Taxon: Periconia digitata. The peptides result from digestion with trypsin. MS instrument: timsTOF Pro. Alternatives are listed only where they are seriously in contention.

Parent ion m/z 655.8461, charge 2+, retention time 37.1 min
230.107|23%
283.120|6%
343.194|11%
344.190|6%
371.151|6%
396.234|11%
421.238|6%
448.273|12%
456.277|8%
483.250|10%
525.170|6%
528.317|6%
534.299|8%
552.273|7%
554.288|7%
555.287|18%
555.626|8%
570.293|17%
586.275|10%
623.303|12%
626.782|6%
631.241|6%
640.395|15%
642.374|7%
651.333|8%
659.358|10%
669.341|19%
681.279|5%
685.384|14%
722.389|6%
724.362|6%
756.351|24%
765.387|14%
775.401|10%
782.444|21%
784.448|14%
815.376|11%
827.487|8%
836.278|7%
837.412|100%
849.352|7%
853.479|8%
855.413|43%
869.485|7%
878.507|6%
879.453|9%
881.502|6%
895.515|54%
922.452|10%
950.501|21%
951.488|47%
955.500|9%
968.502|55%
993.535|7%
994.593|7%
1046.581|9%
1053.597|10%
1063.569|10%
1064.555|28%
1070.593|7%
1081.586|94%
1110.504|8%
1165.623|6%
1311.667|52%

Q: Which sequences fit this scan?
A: DAPSALNSVIIPN - secure, 99%

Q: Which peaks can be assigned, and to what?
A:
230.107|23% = y2+
283.120|6% = n/a
343.194|11% = y3+
344.190|6% = n/a
371.151|6% = b4+
396.234|11% = n/a
421.238|6% = n/a
448.273|12% = n/a
456.277|8% = y4+
483.250|10% = int PSALN
525.170|6% = n/a
528.317|6% = n/a
534.299|8% = n/a
552.273|7% = n/a
554.288|7% = n/a
555.287|18% = b6+
555.626|8% = n/a
570.293|17% = n/a
586.275|10% = n/a
623.303|12% = n/a
626.782|6% = n/a
631.241|6% = n/a
640.395|15% = n/a
642.374|7% = y6+
651.333|8% = n/a
659.358|10% = n/a
669.341|19% = n/a
681.279|5% = n/a
685.384|14% = n/a
722.389|6% = n/a
724.362|6% = n/a
756.351|24% = b8+
765.387|14% = n/a
775.401|10% = n/a
782.444|21% = n/a
784.448|14% = n/a
815.376|11% = n/a
827.487|8% = n/a
836.278|7% = n/a
837.412|100% = b9-H2O+
849.352|7% = n/a
853.479|8% = n/a
855.413|43% = b9+
869.485|7% = y8+
878.507|6% = n/a
879.453|9% = n/a
881.502|6% = n/a
895.515|54% = n/a
922.452|10% = n/a
950.501|21% = b10-H2O+
951.488|47% = b10-NH3+
955.500|9% = n/a
968.502|55% = b10+
993.535|7% = n/a
994.593|7% = n/a
1046.581|9% = n/a
1053.597|10% = n/a
1063.569|10% = b11-H2O+
1064.555|28% = b11-NH3+
1070.593|7% = n/a
1081.586|94% = b11+
1110.504|8% = n/a
1165.623|6% = n/a
1311.667|52% = n/a

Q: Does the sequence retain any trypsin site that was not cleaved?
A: There are none.

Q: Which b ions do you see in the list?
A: b4, b6, b8, b9, b10 and b11.

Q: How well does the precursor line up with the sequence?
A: theoretical_mz=655.8512; error=-7.7 ppm.

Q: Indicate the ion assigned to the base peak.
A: That's b9-H2O+ at m/z 837.412, in other words the first 9 residues (DAPSALNSV), charge 1+ after loss of water.